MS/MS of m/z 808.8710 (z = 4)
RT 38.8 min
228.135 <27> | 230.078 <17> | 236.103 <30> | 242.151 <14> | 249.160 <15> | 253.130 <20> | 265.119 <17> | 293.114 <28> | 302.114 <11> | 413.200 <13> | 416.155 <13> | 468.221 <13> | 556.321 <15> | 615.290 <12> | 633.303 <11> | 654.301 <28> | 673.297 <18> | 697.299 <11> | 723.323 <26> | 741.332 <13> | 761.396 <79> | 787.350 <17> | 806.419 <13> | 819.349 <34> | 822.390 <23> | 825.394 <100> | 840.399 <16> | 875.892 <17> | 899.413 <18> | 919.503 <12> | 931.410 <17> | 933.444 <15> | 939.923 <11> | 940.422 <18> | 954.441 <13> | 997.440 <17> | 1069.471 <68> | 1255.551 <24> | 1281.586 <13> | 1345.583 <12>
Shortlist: {"VH(ox)SQWSVNDWVQIYESNFGDPYRM(ox)DK": "75%"}
Precursor neutral mass: 3231.455 Da
Fragment matches:
228.135: internal-VQ
230.078: internal-ND
242.151: internal-QI
253.130: b2
265.119: internal-YE-CO
293.114: internal-YE
302.114: internal-DW
413.200: y6^2+
416.155: internal-NDW
468.221: b4
654.301: b5
673.297: y11^2+
723.323: b6-H2O
741.332: b6
761.396: y6-CH4SO
787.350: y13-CH4SO^2+
819.349: y13^2+
822.390: b7-H2O
825.394: y6
840.399: b7
875.892: y14^2+
931.410: y15-NH3^2+
933.444: y8-CH4SO
939.923: y15^2+
940.422: y7
954.441: b8
997.440: y8
1069.471: b9
1255.551: b10
1281.586: y11-CH4SO
1345.583: y11

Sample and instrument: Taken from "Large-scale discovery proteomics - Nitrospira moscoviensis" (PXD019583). The sample was prepared from Nitrospira moscoviensis. Recorded for this sample: strain: M-1; genome: NZ_CP011801.1; material: cells; medium: NOB mineral salts medium with nitrite; setting: membrane bioreactor, steady state; extract: membrane protein fraction (DDM solubilised). Enzymatic digestion was performed using trypsin. The instrument in this experiment was Q Exactive.